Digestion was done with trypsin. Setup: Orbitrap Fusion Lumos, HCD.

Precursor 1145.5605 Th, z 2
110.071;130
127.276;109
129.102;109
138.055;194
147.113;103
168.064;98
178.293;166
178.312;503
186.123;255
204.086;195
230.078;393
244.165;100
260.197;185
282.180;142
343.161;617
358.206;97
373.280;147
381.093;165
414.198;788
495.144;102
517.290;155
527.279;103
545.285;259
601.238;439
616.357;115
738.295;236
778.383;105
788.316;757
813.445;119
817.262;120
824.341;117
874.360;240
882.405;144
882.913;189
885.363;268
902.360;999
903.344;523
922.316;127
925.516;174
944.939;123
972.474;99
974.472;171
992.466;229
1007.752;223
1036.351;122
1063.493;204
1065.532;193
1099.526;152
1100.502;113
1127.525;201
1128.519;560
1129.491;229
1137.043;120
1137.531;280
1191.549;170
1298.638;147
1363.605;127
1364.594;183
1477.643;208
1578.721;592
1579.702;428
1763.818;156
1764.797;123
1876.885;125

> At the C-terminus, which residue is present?
Lysine (K)

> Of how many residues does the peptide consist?
It contains 20 residues.

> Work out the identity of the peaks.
{"y1 +K": 147.113, "y2 +L": 260.197, "y3 +L": 373.280, "y5 +NE": 616.357, "y8 +SC(+57.02)E": 992.466, "y9 +A": 1063.493, "y10 +Q": 1191.549, "y12 +GD": 1363.605, "y13 +N": 1477.643, "y14 +T": 1578.721, "y15 +K(+57.02)": 1763.818, "y15^2": 882.405, "y16 +L": 1876.885, "y17^2 +A": 974.472, "b2 +ND": 230.078, "b3 +I": 343.161, "b4 +A": 414.198, "b5 +L": 527.279, "b7 +K(+57.02)T": 813.445, "b10 +NGD": 1099.526, "b12 +QA": 1298.638, "y1-H2O": 129.102, "precursor-NH3^2": 1137.043, "y15^2 M+1": 882.913}

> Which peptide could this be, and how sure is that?
NDIALK(+57.02)TNGDQASC(+57.02)ENELLK (fairly confident)

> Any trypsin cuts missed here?
None.

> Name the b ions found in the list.
b2, b3, b4, b5, b7, b10 and b12.

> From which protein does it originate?
Insulin receptor (INSR, P06213), residues 482 to 501.